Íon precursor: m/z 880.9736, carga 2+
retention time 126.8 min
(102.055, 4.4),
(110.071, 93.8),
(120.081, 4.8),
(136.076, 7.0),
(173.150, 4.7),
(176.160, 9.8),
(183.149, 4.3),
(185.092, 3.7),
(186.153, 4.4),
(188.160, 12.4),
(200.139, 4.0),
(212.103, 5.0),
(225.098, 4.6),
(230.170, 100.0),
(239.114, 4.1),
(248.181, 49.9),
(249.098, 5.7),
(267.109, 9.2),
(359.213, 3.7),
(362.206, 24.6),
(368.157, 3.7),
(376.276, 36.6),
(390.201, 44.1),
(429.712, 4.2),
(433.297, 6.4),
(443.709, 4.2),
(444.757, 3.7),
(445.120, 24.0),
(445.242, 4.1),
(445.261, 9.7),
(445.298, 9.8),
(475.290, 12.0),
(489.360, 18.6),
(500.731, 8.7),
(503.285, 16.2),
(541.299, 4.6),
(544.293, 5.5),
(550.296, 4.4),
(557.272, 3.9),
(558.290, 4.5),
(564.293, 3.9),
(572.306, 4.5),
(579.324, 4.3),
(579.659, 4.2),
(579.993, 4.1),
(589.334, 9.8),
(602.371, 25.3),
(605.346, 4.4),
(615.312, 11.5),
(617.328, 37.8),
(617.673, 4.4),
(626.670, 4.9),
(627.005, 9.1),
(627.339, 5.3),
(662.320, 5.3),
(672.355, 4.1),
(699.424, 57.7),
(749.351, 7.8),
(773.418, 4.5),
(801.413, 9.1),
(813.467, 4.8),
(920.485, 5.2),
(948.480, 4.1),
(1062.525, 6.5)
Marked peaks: y1 +K[+229.1629] = 376.276, y3 +PE = 602.371, y4 +P = 699.424, y5 +N = 813.467, b1 +[+229.1629]-C[+57.0215] = 390.201, b2 +L = 503.285, b3 +N = 617.328, b5 +PS = 801.413, b6 +F = 948.480, b7 +N = 1062.525, a1 = 362.206, a2 = 475.290, a3 = 589.334, a5 = 773.418, a6 = 920.485, imm E = 102.055, imm F = 120.081, cleaved tag = 230.170
Match: [+229.1629]-C[+57.0215]LNPSFNPPEK[+229.1629], probability 99%
Mods: a TMT 6/10/11-plex tag on the N-terminus, carbamidomethylation on C1 and a TMT 6/10/11-plex tag on K11 | Formula: C73[13C]8H127N17[15N]2O22S | Matched intensity: 49% | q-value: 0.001 | Protein: Follistatin-related protein 1 (FSTL1, Q12841) | Taxon: Homo sapiens | Observed mass: 1759.933 Da | Residues whose order the peaks leave open: P4-S5, P9-E10

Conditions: The analysed material came from Homo sapiens. Experimental condition: material: seminal plasma. The digest was prepared with trypsin. Spectra were recorded on LTQ Orbitrap Velos using HCD fragmentation.